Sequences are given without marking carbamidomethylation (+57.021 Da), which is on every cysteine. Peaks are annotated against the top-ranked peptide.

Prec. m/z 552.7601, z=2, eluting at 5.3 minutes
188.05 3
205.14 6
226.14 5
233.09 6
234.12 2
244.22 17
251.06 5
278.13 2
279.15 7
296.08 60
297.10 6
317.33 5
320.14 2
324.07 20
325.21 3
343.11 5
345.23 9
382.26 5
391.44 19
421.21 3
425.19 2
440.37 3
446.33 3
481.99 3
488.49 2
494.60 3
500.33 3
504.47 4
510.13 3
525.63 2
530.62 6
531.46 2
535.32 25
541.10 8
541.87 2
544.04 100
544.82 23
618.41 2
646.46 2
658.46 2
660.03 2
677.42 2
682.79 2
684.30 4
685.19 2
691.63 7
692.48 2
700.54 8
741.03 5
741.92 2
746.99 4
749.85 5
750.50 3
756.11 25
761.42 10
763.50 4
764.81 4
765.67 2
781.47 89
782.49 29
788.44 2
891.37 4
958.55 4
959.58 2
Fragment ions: y3 = 317.33 | y4 = 446.33 | y6 = 684.30 | y7 = 781.47 | y7^2+ = 391.44 | b2 = 324.07 | b3 = 421.21 | b6 = 788.44 | b8 = 958.55 | y7-H2O = 763.50 | a2 = 296.08 | precursor-H2O^2+ = 544.04 | y6 isotope = 685.19 | y7 isotope = 782.49 | b8 isotope = 959.58
Best hit: CYPHTEGIK 95%
Elemental formula: C48H73N13O15S | Calculated monoisotopic mass: 1103.5070 Da | Error: -1.2 ppm | Intensity explained: 57% | Bonds covered: 5 of 8 | Organism: Trypanosoma brucei | Observed mass: 1103.506 Da | Order taken from the database: C1-Y2, H4-T5, G7-I8

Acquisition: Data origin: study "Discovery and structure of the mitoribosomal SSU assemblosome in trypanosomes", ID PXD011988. organism=Trypanosoma brucei brucei TREU927. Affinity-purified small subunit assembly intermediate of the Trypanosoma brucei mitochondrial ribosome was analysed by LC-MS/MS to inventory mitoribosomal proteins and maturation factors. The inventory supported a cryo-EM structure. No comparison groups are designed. Sample conditions: strain: TREU927; material: affinity-purified mitoribosomal small subunit assembly intermediate. Digested with trypsin. Source instrument: LTQ Orbitrap Elite. Fragment tolerance: 0.5 m/z.